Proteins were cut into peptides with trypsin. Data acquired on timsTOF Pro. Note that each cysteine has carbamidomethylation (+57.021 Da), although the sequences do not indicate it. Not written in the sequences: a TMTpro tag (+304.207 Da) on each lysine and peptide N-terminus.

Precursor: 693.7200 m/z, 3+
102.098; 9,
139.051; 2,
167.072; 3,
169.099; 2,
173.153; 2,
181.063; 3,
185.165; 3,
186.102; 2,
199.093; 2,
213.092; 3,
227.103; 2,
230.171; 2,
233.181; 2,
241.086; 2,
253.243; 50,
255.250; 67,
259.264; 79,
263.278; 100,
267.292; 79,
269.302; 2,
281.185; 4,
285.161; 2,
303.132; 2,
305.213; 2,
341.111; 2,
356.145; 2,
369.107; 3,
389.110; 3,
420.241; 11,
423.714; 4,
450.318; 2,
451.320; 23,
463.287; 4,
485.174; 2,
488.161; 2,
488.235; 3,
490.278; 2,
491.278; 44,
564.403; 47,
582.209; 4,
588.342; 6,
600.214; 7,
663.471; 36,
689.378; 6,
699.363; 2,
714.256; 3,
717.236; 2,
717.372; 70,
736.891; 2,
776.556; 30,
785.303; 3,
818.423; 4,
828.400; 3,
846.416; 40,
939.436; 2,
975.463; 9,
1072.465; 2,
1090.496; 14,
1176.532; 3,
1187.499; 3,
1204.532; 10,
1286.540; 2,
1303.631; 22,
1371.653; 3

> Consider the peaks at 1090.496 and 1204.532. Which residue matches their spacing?
With a residue mass of 114.043, asparagine (N) matches the gap of 114.036.

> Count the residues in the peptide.
The peptide is 13 residues long.

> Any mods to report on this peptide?
Negative.

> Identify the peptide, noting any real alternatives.
DAPEEEDNVLVLK (99%)

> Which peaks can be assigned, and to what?
int AP at 169.099; int PE at 227.103; tag ion at 305.213; int PEE at 356.145; b1 at 420.241; y1 at 451.320; a2 at 463.287; int EEDN at 488.161; b2 at 491.278; y2 at 564.403; int PEEED at 600.214; y3 at 663.471; a4 at 689.378; b4-H2O at 699.363; int PEEEDN at 714.256; b4 at 717.372; y4 at 776.556; a5 at 818.423; b5-H2O at 828.400; b5 at 846.416; b6 at 975.463; b7-H2O at 1072.465; b7 at 1090.496; a8 at 1176.532; b8-NH3 at 1187.499; b8 at 1204.532